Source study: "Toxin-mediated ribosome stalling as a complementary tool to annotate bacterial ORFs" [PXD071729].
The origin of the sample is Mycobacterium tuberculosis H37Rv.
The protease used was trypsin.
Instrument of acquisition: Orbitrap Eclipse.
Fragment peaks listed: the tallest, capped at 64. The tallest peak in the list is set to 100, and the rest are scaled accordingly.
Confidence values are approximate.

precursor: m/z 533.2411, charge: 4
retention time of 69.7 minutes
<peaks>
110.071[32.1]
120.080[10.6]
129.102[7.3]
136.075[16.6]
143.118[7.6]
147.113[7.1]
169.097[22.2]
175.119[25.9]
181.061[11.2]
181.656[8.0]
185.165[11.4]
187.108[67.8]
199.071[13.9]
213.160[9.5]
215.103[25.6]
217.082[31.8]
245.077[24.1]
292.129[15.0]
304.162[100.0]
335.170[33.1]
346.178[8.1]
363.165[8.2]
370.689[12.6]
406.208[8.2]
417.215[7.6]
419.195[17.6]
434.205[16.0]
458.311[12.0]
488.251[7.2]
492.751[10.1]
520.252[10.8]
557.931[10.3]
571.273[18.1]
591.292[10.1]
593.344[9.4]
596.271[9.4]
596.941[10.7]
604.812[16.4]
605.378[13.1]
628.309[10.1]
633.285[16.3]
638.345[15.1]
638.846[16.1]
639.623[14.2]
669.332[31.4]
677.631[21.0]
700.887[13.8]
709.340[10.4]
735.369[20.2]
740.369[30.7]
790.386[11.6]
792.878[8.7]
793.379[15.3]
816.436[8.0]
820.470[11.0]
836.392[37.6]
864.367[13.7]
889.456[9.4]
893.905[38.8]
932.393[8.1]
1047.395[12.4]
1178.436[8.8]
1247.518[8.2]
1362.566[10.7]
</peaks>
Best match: VDEDSDVDRDMLAHIDER - 0.99
Formula: C85H136N26O36S; Calculated monoisotopic mass: 2128.9331 Da; Error: +1.0 ppm; Intensity explained: 54%; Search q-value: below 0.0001; Protein match: NYN domain-containing protein (Rv0207c, P96389); Organism: Mycobacterium tuberculosis; Observed mass: 2128.935 Da; Residues the ladder does not order: V7-D8, R9-D10, M11-L12, H14-D16
Interpreted peaks: 110.071 immonium H, 175.119 y1, 187.108 a2, 215.103 b2, 217.082 DE-CO internal, 245.077 DE internal, 304.162 y2, 335.170 y5++, 370.689 y6++, 492.751 y8++, 557.931 y14+++, 596.271 y15+++, 628.309 y10++, 669.332 y5, 677.631 y17+++, 735.369 y12++, 740.369 y6, 792.878 y13++, 793.379 y13++ iso1, 836.392 y14++, 893.905 y15++